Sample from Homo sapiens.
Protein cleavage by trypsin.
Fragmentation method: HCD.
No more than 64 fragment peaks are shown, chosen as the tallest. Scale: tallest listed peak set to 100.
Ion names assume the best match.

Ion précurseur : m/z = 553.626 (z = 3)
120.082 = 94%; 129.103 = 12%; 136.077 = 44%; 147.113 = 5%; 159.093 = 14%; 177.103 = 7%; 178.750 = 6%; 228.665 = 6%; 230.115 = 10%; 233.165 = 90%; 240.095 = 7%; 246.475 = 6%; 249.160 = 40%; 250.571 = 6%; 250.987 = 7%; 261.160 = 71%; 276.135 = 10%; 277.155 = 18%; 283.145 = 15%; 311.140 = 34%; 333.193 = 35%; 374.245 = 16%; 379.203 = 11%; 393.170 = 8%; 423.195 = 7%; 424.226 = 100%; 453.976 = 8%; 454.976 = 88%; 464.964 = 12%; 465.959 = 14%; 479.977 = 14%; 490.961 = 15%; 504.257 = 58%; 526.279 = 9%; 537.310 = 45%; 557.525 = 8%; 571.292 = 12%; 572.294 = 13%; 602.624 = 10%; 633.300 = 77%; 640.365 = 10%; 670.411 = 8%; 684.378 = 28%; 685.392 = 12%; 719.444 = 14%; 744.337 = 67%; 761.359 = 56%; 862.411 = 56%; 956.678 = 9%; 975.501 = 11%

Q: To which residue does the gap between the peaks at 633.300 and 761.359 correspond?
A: The spacing comes out at 128.059. That corresponds to glutamine (Q), residue mass 128.059.

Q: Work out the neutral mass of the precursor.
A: Using (m/z − 1.00728) × 3, the mass is 1657.856 Da.

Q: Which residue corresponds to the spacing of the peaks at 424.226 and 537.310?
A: Subtraction gives 113.084, which matches the residue mass of leucine or isoleucine (L/I) (113.084).

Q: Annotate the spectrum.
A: imm(F) (120.082); y1-H2O (129.103); imm(Y) (136.077); y1 (147.113); imm(W) (159.093); int. TQ (230.115); a2 (233.165); int. YL-CO (249.160); b2 (261.160); int. YL (277.155); int. FY-CO (283.145); int. FY (311.140); y2 (333.193); int. LFL (374.245); y7-NH3 2+ (423.195); b3 (424.226); y4 (504.257); b4 (537.310); int. FYLF (571.292); y5 (633.300); b5 (684.378); y6-NH3 (744.337); y6 (761.359); y7 (862.411); y8 (975.501)

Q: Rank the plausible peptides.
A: IFYLFLTQEGNWK
Reliability: 0.99

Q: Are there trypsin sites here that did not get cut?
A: Missed sites: 0.